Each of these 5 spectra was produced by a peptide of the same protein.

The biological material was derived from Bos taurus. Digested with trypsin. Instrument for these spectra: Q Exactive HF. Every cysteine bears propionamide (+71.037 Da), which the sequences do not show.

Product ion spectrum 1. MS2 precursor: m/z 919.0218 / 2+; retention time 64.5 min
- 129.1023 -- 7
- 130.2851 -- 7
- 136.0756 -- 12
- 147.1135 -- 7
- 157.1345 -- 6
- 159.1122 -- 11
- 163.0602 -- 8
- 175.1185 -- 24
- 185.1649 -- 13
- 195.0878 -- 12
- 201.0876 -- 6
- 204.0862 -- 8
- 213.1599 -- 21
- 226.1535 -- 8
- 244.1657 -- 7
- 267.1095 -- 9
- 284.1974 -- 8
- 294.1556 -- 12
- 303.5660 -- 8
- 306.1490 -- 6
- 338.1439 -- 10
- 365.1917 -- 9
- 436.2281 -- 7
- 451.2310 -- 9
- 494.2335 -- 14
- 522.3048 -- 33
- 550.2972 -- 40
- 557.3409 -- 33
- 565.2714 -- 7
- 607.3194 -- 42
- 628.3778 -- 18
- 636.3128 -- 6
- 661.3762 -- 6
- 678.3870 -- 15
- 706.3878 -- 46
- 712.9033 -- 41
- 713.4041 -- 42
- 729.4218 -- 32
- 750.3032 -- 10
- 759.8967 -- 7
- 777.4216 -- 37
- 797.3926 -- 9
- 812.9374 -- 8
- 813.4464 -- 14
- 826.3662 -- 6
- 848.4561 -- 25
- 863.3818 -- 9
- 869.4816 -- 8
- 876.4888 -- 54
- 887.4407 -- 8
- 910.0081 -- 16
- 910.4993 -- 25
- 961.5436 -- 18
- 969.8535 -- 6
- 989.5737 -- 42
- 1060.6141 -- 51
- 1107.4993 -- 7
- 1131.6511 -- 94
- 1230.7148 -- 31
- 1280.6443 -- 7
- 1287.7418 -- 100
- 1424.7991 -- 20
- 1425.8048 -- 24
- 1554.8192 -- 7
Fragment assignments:
- y1, 175.12
- y5, 557.34
- y6, 628.38
- y7, 729.42
- y8, 876.49
- y9, 989.57
- y10, 1060.61
- y11, 1131.65
- y12, 1230.71
- y13, 1287.74
- y14, 1424.80
- y14^2, 712.90
- y16^2, 812.94
- y17^2, 869.48
- b2, 213.16
- b3, 284.20
- b5, 550.30
- b6, 607.32
- b7, 706.39
- b8, 777.42
- b9, 848.46
- b10, 961.54
- y10-NH3^2, 522.30
- a2, 185.16
- parent-H2O^2, 910.01
- parent-NH3^2, 910.50
- int. HG, 195.09
- int. AE, 201.09
- int. EH, 267.11
- int. HGV, 294.16
- int. AEH, 338.14
- int. HGVA, 365.19
- int. LAEH, 451.23
- y14^2+i, 713.40
- y16^2+i, 813.45
- y14+i, 1425.80
Candidate sequences:
1) VLAEHGVAALFTAPTAIR: secure

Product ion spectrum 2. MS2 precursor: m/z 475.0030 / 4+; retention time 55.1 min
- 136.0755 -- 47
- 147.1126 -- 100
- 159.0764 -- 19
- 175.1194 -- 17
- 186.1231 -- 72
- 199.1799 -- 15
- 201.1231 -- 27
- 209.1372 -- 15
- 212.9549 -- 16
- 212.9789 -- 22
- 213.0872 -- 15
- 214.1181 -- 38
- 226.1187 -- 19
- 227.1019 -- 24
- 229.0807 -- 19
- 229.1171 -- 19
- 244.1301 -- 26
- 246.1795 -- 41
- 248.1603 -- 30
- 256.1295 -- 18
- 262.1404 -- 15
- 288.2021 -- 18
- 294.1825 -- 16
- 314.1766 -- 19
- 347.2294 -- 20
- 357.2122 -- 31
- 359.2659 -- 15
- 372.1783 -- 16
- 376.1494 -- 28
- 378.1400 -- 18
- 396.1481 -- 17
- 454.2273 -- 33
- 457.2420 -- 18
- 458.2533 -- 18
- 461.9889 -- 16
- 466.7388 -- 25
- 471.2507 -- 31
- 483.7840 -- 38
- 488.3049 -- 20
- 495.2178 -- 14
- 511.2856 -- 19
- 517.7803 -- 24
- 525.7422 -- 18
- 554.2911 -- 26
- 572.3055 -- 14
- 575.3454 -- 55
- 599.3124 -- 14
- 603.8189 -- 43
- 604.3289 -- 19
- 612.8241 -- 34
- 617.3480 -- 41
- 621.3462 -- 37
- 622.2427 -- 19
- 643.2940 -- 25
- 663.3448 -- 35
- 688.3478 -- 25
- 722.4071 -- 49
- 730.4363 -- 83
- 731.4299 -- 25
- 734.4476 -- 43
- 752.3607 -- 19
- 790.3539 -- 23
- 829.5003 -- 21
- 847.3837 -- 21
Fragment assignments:
- y1, 147.11
- y2, 246.18
- y3, 359.27
- y4, 488.30
- y5, 617.35
- y6, 730.44
- y7, 829.50
- y8^2, 483.78
- y10^2, 612.82
- y11^2, 663.34
- b2, 244.13
- b3, 357.21
- b4, 471.25
- b5, 572.31
- y10-H2O^2, 603.82
- b2-H2O, 226.12
- b2-NH3, 227.10
- b4-NH3, 454.23
- b5-H2O, 554.29
- b9-H2O^2, 525.74
- int. LEE, 372.18
- int. EEH-H2O, 378.14
- int. EEH, 396.15
- int. EEHV, 495.22
Candidate sequences:
1) KDINTTEEHVLEEIVK: secure

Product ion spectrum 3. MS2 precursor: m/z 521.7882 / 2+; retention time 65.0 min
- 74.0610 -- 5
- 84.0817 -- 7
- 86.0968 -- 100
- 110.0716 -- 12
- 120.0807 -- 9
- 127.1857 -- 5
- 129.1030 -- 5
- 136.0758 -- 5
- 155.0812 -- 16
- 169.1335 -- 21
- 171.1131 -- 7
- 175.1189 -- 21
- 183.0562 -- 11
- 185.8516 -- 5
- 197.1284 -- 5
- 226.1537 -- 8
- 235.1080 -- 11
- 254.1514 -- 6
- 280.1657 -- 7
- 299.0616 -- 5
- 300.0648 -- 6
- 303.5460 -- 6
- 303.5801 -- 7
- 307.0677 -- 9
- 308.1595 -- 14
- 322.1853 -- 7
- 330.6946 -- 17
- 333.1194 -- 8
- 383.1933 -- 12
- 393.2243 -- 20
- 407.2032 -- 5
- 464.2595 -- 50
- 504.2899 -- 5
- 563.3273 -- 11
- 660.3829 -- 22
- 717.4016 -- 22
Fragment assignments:
- y1, 175.12
- y2, 322.19
- y3, 393.22
- y4, 464.26
- y5, 563.33
- y6, 660.38
- y6^2, 330.69
- y7, 717.40
- b4, 383.19
- b3-H2O, 308.16
- int. GP, 155.08
- int. PV-CO, 169.13
- int. IG, 171.11
- int. PV, 197.13
- int. GPV, 254.15
- immonium T, 74.06
- immonium L/I, 86.10
- immonium F, 120.08
Candidate sequences:
1) [Gln->pyro-Glu]-QTIGPVAAFR: secure

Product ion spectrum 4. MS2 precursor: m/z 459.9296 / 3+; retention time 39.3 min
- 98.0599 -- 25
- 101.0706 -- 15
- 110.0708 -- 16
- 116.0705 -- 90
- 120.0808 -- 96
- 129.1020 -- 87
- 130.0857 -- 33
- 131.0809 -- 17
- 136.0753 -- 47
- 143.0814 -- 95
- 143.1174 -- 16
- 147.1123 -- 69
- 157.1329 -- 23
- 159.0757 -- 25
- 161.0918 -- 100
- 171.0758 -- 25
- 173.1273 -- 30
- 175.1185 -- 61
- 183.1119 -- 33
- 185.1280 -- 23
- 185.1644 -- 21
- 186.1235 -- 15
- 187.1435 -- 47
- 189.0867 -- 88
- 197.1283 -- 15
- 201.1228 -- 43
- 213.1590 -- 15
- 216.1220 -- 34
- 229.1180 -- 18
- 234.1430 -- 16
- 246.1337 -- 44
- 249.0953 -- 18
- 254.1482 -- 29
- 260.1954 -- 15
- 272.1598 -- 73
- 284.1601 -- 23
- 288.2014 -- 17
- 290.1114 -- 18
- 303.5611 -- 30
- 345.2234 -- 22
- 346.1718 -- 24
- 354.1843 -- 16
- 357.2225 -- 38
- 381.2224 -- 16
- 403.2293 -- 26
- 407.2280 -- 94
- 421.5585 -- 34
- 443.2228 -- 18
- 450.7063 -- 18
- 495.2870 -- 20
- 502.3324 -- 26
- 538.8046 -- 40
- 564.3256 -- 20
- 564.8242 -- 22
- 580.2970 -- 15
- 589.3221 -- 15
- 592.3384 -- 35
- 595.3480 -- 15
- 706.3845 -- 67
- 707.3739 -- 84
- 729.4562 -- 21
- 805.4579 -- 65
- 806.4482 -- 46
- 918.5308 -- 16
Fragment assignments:
- y1, 147.11
- y3, 407.23
- y5, 592.34
- y6, 706.38
- y7, 805.46
- y7^2, 403.23
- y8, 918.53
- y9^2, 495.29
- y10^2, 538.80
- y11^2, 595.35
- b2, 189.09
- y1-H2O, 129.10
- y1-NH3, 130.09
- b2-H2O, 171.08
- b3-H2O, 284.16
- a2, 161.09
- int. LSA-H2O, 254.15
- int. LSA, 272.16
- immonium Y, 136.08
Candidate sequences:
1) STLSALVNGKPYK: secure

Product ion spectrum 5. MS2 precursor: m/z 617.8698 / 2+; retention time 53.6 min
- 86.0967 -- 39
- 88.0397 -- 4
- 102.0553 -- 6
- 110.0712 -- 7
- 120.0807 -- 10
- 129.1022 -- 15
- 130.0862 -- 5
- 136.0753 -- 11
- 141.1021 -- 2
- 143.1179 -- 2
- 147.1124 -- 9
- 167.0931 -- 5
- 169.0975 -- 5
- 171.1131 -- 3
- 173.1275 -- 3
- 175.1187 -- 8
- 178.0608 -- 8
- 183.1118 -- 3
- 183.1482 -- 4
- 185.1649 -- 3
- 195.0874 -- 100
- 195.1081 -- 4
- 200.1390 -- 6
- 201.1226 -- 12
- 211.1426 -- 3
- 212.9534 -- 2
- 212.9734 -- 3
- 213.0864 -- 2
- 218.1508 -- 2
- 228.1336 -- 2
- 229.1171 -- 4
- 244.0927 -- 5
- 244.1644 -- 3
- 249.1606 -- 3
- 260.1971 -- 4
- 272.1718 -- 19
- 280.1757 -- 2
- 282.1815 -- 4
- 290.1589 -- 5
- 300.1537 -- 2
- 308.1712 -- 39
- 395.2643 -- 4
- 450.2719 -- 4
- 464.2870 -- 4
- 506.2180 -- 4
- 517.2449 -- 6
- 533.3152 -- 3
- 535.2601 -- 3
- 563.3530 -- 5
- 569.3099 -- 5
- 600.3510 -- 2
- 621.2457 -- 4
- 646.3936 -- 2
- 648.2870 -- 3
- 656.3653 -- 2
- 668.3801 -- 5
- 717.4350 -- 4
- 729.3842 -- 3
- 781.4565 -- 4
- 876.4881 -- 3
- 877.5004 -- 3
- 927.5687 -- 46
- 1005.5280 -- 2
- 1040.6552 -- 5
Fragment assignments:
- y1, 147.11
- y2, 260.20
- y4, 533.32
- y5, 646.39
- y6, 717.44
- y8, 927.57
- y8^2, 464.29
- y9, 1040.66
- b2, 195.09
- b3, 308.17
- y1-H2O, 129.10
- y1-NH3, 130.09
- b3-H2O, 290.16
- a2, 167.09
- a3, 280.18
- int. IP-CO, 183.15
- int. IP, 211.14
- int. PLA, 282.18
- int. IPLA, 395.26
- int. PLALC, 569.31
- int. PLALCV, 668.38
- immonium L/I, 86.10
- immonium H, 110.07
Candidate sequences:
1) GHIPLALCVLK: secure

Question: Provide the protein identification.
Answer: Acyl-CoA synthetase short-chain family member 3, mitochondrial (ACSS3, A7MB45).

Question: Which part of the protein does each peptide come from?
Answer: VLAEHGVAALFTAPTAIR (380-397), GHIPLALCVLK (594-604), KDINTTEEHVLEEIVK (605-620), QTIGPVAAFR (624-633), STLSALVNGKPYK (652-664).

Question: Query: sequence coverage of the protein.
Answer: They cover 10% of the protein, 68 of its 686 residues.